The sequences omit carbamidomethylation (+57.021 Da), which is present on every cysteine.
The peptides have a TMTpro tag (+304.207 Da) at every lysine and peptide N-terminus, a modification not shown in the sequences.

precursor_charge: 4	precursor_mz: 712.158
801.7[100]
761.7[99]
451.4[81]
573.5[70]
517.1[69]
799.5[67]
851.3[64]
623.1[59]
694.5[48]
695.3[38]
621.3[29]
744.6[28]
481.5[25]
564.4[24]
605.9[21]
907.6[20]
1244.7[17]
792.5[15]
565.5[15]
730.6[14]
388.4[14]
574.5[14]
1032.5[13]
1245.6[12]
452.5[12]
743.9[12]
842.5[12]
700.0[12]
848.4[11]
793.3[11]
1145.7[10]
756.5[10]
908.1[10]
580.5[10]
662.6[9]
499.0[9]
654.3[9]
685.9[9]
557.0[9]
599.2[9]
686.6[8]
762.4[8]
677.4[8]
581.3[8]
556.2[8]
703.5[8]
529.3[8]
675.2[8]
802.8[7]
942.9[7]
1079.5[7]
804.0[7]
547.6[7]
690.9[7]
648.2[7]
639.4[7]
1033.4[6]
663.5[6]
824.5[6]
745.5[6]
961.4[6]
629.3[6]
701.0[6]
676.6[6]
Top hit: DLADELALVDVM(ox)EDKLK
Assignment confidence: 99%
Chemical formula: C107[13C]21H216N22[15N]6O40S
Explained intensity: 51%
Backbone bonds with an ion: 10 of 16
Organism: Mus musculus
Order taken from the database: D1-E5, M12-D14
Peak labels:
y1 451.4
y1 13C 452.5
y3(2+) 499.0
b7(2+) 517.1
y2 564.4
b8(2+) 573.5
b9(2+) 623.1
y11(3+) 629.3
y6(2+) 694.5
y7(2+) 743.9
y8(2+) 801.7
b5 848.4
y9(2+) 851.3
y10(2+) 907.6
y11(2+) 942.9
b6 961.4
b7 1032.5
b7 13C 1033.4
b8 1145.7
b9 1244.7
b9 13C 1245.6

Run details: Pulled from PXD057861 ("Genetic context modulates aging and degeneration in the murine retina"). The sample was taken from Mus musculus. Recorded for this sample: material: retina; mixed conditions: nine mouse strains at 4, 12 and 18 months, both sexes, plus pooled carrier channel. Digest: trypsin. The instrument in this experiment was Orbitrap Eclipse; ions were fragmented by CID. The fragment scans are low resolution (about ±0.5 m/z).